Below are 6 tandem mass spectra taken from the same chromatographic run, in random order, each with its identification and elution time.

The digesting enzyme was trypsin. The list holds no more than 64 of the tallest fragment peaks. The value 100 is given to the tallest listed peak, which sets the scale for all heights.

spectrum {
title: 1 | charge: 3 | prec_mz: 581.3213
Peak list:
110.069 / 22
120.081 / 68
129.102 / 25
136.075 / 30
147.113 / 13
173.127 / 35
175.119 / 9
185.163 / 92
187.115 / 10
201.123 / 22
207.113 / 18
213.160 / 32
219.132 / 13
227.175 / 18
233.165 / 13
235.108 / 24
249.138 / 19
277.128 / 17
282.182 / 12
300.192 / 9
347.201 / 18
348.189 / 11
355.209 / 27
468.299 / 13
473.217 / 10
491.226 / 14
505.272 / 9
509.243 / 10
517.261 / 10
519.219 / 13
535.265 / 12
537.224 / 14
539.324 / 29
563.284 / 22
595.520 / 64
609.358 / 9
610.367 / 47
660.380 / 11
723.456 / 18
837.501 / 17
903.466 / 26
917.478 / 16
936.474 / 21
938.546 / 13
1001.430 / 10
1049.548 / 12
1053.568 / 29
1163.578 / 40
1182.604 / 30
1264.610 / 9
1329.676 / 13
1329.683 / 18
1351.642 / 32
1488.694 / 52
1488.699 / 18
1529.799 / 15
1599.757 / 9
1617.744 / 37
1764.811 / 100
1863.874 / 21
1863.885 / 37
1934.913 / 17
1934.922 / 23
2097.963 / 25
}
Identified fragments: [(147.113, "y1+ +K"), (355.209, "y3+ +HA"), (468.299, "y4+ +I"), (539.324, "y5+ +A"), (610.367, "y6+ +A"), (723.456, "y7+ +L"), (837.501, "y8+ +N"), (938.546, "y9+ +T"), (1053.568, "y10+ +D"), (1182.604, "y11+ +E"), (1329.676, "y12+ +F"), (1529.799, "y14+ +SL"), (213.160, "b2+ +LV"), (300.192, "b3+ +S"), (129.102, "y1-H2O+"), (201.123, "y2-NH3+"), (282.182, "b3-H2O+"), (185.163, "a2+"), (110.069, "immonium H"), (120.081, "immonium F")]
Putative peptide: LVSLFEDTNLAAIHAK (confidence 0.99)
Retention time: 47.9 min

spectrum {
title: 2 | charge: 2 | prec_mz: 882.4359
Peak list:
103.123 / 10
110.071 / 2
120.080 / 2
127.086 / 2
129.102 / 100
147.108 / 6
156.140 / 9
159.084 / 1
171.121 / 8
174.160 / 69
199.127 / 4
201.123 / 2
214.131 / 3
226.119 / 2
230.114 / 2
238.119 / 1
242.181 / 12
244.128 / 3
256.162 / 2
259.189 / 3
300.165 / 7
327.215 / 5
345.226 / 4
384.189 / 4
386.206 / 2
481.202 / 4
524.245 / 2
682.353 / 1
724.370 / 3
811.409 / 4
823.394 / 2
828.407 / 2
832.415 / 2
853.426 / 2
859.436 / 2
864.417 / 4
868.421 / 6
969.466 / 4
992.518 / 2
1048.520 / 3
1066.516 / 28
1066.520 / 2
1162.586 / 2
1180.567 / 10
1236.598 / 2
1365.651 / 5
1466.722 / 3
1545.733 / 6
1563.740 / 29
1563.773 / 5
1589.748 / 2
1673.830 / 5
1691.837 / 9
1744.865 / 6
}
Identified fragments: [(524.245, "y4+"), (724.370, "y6+ +SL"), (811.409, "y7+ +S"), (868.421, "y8+ +G"), (969.466, "y9+ +T"), (1066.516, "y10+ +P"), (1180.567, "y11+ +N"), (1365.651, "y13+ +GQ"), (1563.740, "y15+ +PT"), (201.123, "b2+ +TV"), (1589.748, "b16+"), (1048.520, "y10-H2O+"), (1545.733, "y15-H2O+"), (823.394, "y16-NH3++"), (384.189, "internal PTGQ"), (120.080, "immonium F")]
Putative peptide: TVPTGQNPTGSSLSFDR (confidence 0.99)
Retention time: 22.8 min

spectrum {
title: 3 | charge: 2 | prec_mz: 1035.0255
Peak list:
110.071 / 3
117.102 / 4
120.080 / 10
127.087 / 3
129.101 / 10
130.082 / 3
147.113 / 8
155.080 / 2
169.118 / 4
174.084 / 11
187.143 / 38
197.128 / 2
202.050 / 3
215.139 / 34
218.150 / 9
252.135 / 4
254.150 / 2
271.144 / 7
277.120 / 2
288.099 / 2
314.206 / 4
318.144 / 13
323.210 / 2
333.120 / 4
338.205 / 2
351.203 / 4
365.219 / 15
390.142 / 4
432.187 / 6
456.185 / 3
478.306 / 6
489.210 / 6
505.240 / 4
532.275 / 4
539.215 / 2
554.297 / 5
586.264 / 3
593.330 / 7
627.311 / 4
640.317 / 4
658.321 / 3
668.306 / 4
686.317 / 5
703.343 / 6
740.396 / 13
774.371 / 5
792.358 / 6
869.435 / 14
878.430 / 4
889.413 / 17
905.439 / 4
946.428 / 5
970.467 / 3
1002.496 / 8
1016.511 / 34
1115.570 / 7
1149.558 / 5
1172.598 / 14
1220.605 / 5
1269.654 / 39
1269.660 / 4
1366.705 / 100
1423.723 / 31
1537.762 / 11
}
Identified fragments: [(147.113, "y1+ +K"), (218.150, "y2+ +A"), (365.219, "y3+ +F"), (478.306, "y4+ +I"), (593.330, "y5+ +D"), (740.396, "y6+ +F"), (869.435, "y7+ +E"), (1016.511, "y8+ +F"), (1115.570, "y9+ +V"), (1172.598, "y10+ +G"), (1269.654, "y11+ +P"), (1366.705, "y12+ +P"), (1423.723, "y13+ +G"), (1537.762, "y14+ +N"), (878.430, "y15++ +W(+31.99)"), (215.139, "b2+ +TI"), (314.206, "b3+ +V"), (532.275, "b4+ +W(+31.99)"), (703.343, "b6+ +NG"), (129.101, "y1-H2O+"), (197.128, "b2-H2O+"), (686.317, "b6-NH3+"), (187.143, "a2+"), (127.087, "internal GP-CO"), (155.080, "internal GP"), (252.135, "internal GPP"), (254.150, "internal PGV"), (277.120, "internal FE"), (318.144, "internal VW(+31.99)"), (333.120, "internal W(+31.99)N"), (351.203, "internal PPGV"), (390.142, "internal W(+31.99)NG"), (432.187, "internal VW(+31.99)N"), (489.210, "internal VW(+31.99)NG"), (539.215, "internal FEFD"), (627.311, "internal PPGVFE"), (120.080, "immonium F")]
Putative peptide: TIVW(+31.99)NGPPGVFEFDIFAK (confidence 0.90)
Retention time: 83.5 min

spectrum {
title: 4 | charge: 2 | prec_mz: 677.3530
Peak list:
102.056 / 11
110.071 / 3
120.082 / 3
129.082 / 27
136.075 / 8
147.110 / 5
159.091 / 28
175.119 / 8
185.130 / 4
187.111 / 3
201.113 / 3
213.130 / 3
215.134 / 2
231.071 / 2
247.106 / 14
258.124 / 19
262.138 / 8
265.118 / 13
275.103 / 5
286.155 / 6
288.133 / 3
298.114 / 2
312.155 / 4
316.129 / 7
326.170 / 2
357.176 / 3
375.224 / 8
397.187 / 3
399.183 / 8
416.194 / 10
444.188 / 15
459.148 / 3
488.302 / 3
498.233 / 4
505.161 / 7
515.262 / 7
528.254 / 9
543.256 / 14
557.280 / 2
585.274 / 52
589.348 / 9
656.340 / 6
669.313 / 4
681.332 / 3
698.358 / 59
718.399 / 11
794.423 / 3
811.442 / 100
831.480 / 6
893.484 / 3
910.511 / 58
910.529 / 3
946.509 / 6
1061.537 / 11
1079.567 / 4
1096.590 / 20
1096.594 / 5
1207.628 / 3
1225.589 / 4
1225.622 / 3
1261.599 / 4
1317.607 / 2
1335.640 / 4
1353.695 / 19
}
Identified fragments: [(175.119, "y1+ +R"), (528.254, "y4+ +HSE"), (585.274, "y5+ +G"), (698.358, "y6+ +L"), (811.442, "y7+ +I"), (910.511, "y8+ +V"), (1096.590, "y9+ +W"), (1225.622, "y10+ +E"), (444.188, "b4+"), (543.256, "b5+ +V"), (656.340, "b6+ +I"), (681.332, "y6-NH3+"), (794.423, "y7-NH3+"), (893.484, "y8-NH3+"), (1079.567, "y9-NH3+"), (1207.628, "y10-H2O+"), (416.194, "a4+"), (515.262, "a5+"), (1353.695, "prec+"), (286.155, "internal WV"), (288.133, "internal EW-CO"), (316.129, "internal EW"), (102.056, "immonium E"), (110.071, "immonium H"), (159.091, "immonium W")]
Putative peptide: GAEWVILGHSER (confidence 0.90)
Retention time: 43.5 min

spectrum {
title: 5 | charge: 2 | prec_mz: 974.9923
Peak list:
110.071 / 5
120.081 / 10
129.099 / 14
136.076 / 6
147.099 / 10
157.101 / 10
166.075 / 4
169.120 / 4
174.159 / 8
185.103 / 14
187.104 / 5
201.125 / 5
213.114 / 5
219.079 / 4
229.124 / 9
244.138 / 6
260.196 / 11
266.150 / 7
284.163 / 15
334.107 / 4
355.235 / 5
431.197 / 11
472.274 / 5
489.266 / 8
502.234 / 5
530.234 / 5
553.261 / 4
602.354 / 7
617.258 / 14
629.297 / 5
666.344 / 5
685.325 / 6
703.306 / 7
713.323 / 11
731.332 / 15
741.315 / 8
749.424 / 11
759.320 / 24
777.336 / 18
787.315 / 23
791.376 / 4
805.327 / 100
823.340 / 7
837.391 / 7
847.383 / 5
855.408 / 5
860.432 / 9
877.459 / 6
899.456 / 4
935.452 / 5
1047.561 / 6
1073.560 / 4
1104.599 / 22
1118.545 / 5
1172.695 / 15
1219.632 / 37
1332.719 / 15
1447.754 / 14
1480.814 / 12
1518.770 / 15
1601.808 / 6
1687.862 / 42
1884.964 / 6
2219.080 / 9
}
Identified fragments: [(260.196, "y2+ +LK"), (489.266, "y4+ +ND"), (602.354, "y5+ +L"), (749.424, "y6+ +F"), (1104.599, "y10+"), (1219.632, "y11+ +N(+0.98)"), (1332.719, "y12+ +L"), (1447.754, "y13+ +D"), (1518.770, "y14+ +A"), (284.163, "b3+ +SPV"), (431.197, "b4+ +M(+15.99)"), (502.234, "b5+ +A"), (617.258, "b6+ +D"), (266.150, "b3-H2O+"), (553.261, "b6-CH4SO+"), (666.344, "b7-CH4SO+"), (334.107, "internal M(+15.99)AD"), (120.081, "immonium F")]
Putative peptide: SPVM(+15.99)ADLN(+0.98)GGLQFLNDLK (confidence 0.99)
Retention time: 65.1 min

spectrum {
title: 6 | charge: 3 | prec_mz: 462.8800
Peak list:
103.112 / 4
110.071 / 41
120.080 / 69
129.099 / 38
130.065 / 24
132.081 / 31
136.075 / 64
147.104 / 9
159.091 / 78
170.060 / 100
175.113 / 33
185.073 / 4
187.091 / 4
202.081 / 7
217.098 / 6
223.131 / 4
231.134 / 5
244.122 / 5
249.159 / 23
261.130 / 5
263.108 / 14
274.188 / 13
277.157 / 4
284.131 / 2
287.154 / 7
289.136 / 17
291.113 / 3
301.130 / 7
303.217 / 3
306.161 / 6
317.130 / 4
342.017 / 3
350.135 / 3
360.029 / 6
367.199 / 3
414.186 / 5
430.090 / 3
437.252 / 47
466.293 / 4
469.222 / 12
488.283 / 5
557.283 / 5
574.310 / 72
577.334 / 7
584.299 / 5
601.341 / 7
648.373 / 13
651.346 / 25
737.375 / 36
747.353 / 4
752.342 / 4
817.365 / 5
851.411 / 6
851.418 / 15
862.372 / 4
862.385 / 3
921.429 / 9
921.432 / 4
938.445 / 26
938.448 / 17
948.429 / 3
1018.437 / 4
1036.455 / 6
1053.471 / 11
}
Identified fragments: [(274.188, "y2+ +VR"), (437.252, "y3+ +Y"), (574.310, "y4+ +H"), (737.375, "y5+ +Y"), (851.418, "y6+ +N"), (938.448, "y7+ +S"), (1053.471, "y8+ +D"), (557.283, "y4-NH3+"), (921.429, "y7-NH3+"), (1036.455, "y8-NH3+"), (306.161, "a2+"), (202.081, "internal SN"), (301.130, "internal YH"), (350.135, "internal FDS"), (110.071, "immonium H"), (120.080, "immonium F"), (136.075, "immonium Y"), (159.091, "immonium W")]
Putative peptide: WFDSNYHYVR (confidence 0.99)
Retention time: 22.8 min